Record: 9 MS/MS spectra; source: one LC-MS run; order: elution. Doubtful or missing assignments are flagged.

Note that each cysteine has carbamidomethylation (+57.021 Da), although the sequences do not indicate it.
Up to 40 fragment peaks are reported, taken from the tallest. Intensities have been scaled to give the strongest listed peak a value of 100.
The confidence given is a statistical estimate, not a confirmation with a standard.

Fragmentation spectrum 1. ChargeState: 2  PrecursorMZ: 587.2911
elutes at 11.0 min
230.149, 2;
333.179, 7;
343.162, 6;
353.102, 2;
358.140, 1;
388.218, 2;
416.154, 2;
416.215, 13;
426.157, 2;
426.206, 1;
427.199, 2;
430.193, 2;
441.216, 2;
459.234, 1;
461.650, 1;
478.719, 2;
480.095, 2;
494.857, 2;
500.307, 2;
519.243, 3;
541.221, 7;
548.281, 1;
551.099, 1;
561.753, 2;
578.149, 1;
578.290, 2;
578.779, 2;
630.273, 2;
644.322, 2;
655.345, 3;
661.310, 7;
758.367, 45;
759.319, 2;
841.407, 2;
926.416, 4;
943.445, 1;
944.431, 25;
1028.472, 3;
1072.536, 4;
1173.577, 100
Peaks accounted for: none made
Possible identities: not identified
Measured neutral mass: 1172.568 Da

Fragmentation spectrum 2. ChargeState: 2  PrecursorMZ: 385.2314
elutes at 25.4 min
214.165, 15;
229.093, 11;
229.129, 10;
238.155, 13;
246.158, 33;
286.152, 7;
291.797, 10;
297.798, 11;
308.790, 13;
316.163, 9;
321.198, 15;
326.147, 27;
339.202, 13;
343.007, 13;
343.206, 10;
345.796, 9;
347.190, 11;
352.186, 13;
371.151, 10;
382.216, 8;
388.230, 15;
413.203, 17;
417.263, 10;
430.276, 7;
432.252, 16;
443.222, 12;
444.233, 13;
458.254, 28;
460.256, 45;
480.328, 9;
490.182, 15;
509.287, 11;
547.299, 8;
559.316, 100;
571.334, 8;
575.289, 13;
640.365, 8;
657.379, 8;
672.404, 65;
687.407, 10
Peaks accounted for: 559.32 is y5, 672.40 is y6
Possible identities:
  PLSPLSR [tentative]
Measured neutral mass: 768.448 Da

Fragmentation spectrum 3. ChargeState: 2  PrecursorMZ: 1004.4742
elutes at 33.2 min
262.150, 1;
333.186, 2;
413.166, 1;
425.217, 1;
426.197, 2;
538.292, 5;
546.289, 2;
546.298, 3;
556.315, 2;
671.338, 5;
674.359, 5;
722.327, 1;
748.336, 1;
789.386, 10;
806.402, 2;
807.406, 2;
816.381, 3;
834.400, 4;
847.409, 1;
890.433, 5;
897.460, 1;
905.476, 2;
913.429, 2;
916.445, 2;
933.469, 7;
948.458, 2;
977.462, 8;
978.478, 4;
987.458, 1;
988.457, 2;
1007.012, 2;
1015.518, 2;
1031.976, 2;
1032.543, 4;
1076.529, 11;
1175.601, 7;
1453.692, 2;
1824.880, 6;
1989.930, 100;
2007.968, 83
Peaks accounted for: none made
Possible identities: no confident match
Measured neutral mass: 2006.934 Da
A peptide near this m/z would explain some peaks: LANGSIDYVVSTNQNVASR/2 at m/z 1004.51, with 262.15 is y2, 333.19 is y3, 546.30 is y5, 671.34 is b7, 674.36 is y6, 834.40 is b8, 933.47 is b9, 1032.54 is b10

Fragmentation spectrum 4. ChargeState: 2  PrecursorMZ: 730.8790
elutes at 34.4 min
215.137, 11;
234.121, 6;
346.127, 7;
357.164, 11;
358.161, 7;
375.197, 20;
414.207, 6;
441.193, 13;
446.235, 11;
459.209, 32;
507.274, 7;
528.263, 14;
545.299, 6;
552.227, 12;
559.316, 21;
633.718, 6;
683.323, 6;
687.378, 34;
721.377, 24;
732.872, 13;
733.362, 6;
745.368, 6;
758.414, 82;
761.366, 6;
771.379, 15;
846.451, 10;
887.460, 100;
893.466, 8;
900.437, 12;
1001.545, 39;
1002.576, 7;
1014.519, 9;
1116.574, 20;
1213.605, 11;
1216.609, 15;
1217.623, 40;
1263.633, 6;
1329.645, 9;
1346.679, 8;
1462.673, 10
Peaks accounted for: none made
Possible identities: none found
Measured neutral mass: 1459.743 Da
A peptide near this m/z would explain some peaks: IETDLEAQLAAER/2 at m/z 729.88, with 375.20 is y3, 446.24 is y4, 459.21 is b4, 559.32 is y5, 687.38 is y6, 758.41 is y7, 887.46 is y8, 1216.61 is y11

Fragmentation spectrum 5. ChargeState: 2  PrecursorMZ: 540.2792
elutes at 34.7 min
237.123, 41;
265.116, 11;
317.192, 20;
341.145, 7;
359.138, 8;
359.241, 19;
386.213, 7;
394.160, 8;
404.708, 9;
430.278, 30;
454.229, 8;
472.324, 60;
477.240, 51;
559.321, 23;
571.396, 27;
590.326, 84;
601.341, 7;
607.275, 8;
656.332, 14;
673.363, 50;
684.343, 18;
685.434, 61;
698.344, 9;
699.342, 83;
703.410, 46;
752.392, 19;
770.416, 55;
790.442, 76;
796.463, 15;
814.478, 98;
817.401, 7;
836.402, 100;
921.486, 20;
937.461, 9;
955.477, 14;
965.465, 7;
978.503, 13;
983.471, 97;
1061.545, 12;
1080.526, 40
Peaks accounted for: none made
Possible identities: no confident match
Measured neutral mass: 1078.544 Da
A peptide near this m/z would explain some peaks: TYENVLALR/2 at m/z 539.80, with 265.12 is b2, 359.24 is y3, 394.16 is b3, 472.32 is y4, 571.40 is y5, 607.28 is b5, 685.43 is y6, 814.48 is y7

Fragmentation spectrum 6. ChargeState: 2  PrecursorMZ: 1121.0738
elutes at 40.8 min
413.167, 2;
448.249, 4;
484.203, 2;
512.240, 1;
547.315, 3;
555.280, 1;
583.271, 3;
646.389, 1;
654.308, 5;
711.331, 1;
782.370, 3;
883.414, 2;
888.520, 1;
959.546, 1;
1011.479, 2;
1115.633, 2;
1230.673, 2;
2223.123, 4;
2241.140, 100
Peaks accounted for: none made
Possible identities: unassigned
Measured neutral mass: 2240.133 Da

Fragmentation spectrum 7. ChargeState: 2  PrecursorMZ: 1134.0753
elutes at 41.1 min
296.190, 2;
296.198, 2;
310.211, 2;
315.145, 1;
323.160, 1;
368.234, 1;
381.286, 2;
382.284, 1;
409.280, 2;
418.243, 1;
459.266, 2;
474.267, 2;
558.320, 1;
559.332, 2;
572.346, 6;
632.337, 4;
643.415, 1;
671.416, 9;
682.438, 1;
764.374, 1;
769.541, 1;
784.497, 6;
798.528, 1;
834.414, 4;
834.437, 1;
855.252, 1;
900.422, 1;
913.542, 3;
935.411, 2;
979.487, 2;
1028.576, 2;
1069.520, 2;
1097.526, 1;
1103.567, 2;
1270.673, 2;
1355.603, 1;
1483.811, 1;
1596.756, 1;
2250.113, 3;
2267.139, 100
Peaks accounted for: none made
Possible identities: unidentified
Measured neutral mass: 2266.136 Da
A peptide near this m/z would explain some peaks: LPVVYVIENNQYAMGTAVER/2 at m/z 1133.58, with 310.21 is b3, 409.28 is b4, 474.27 is y4, 572.35 is b5, 632.34 is y6, 671.42 is b6, 784.50 is b7, 834.41 is y8, 913.54 is b8

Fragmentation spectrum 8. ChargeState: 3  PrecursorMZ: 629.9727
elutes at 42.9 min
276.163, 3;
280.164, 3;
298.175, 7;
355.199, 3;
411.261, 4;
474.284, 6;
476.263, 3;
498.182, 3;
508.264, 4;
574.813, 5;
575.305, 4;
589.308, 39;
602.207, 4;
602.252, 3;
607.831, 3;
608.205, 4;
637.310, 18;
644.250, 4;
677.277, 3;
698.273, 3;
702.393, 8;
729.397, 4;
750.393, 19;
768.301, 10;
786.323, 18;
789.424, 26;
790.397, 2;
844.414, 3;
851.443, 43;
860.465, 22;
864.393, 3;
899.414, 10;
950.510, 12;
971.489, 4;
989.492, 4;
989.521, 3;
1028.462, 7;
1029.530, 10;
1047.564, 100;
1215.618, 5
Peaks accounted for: none made
Possible identities: unassigned
Measured neutral mass: 1886.896 Da

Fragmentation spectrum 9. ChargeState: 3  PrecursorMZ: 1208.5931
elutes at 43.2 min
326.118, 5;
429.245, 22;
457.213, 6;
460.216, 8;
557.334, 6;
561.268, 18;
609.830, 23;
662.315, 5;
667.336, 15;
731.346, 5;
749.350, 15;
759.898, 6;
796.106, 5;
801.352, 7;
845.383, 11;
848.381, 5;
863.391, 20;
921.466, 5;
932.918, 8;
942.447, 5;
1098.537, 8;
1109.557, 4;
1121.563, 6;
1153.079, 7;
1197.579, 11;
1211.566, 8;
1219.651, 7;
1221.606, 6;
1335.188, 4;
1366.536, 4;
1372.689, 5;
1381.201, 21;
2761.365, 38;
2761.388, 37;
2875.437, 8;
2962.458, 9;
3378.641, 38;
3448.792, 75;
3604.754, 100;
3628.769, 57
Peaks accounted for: none made
Possible identities: not identified
Measured neutral mass: 3622.757 Da

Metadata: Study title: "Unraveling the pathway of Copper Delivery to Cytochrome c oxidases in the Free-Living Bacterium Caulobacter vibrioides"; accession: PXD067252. Taxonomy: Caulobacter vibrioides NA1000. Recorded for this sample: strain: NA1000; material: whole cells. The proteins underwent trypsin digestion. The mass spectrometer used for acquisition was timsTOF Pro.